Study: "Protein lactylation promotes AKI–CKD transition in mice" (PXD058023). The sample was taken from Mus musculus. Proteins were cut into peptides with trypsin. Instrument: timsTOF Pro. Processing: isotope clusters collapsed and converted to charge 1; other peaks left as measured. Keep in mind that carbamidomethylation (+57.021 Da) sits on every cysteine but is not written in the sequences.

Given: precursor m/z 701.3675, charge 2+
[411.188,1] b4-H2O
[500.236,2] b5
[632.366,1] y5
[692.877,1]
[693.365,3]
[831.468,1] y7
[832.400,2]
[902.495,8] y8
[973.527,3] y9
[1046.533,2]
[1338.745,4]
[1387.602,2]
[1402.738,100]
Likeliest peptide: EADLAAQAEAAK(+86.04)K (very weak)
Precursor neutral mass: 1400.720 Da